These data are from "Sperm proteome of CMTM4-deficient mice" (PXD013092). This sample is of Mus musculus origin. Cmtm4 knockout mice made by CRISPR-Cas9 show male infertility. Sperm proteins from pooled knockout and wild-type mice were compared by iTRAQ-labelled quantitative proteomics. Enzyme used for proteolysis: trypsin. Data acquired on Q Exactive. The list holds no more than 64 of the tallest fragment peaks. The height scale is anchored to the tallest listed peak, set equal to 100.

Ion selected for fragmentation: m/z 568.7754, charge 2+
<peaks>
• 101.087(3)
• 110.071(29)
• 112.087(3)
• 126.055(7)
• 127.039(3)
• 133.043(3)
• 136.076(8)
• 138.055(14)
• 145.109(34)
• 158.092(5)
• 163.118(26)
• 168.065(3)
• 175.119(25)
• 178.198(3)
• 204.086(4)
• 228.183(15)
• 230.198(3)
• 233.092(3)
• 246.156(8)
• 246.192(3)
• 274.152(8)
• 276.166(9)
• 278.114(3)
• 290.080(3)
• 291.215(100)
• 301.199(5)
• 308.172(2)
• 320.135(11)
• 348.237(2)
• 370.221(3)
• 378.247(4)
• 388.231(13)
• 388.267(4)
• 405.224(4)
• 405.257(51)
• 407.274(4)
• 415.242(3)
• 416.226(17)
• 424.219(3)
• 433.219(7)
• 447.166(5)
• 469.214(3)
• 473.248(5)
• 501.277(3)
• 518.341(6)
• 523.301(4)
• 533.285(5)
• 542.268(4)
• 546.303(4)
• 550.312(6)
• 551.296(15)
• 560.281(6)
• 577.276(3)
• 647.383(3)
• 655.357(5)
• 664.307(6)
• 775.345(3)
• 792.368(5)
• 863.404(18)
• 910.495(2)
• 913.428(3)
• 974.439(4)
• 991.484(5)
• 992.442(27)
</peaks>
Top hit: (itraq4)-EAQSIC(cam)ER
Reliability: 99%
Chemical formula: C42[13C]3H77N14[15N]O17S | Theoretical neutral mass: 1135.5414 Da | Error: -4.5 ppm | Explained intensity: 24% | Bonds covered: 5 of 7 | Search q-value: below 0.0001 | Precursor neutral mass: 1135.536 Da
Peak labels:
Imm-R-NH3 112.087
Imm-C(cam) 133.043
cleaved tag 145.109
y1-NH3 158.092
y1 175.119
a1 246.156
b1 274.152
y3-NH3 447.166
b3 473.248
b4-H2O 542.268
b4 560.281
y4 577.276
b5-H2O 655.357
y5 664.307
y6-NH3 775.345
y6 792.368
y7 863.404